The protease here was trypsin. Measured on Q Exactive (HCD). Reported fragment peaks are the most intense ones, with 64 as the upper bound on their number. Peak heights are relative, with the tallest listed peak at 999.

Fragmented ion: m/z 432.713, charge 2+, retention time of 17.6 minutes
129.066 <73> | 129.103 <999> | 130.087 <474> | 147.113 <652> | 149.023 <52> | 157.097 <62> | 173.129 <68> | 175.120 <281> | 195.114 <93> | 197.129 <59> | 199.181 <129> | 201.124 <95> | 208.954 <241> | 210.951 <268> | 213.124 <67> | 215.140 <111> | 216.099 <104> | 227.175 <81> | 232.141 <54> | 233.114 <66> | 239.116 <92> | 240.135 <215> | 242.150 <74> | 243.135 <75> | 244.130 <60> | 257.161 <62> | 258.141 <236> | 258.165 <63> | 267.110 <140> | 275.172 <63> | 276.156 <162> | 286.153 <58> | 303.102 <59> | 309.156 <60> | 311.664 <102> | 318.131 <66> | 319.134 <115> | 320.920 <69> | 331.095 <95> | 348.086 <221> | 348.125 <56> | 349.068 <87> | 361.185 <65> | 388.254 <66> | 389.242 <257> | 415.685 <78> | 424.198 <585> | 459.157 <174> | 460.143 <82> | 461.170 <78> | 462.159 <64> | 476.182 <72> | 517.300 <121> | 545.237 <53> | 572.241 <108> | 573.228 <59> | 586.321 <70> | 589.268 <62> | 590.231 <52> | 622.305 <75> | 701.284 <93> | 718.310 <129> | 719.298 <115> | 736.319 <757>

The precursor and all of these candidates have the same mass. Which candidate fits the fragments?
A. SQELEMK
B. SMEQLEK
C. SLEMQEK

B (SMEQLEK). The matched b and y ions number 3 for A, 8 for B and 5 for C.

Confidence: 90%
Peak annotations: 129.103 -> y1-H2O; 147.113 -> y1; 424.198 -> p-NH3++; 130.087 -> y1-NH3; 389.242 -> y3; 459.157 -> b4-NH3; 276.156 -> y2; 718.310 -> b6; 517.300 -> y4; 572.241 -> b5-NH3; 701.284 -> b6-NH3; 476.182 -> b4; 589.268 -> b5; 348.125 -> b3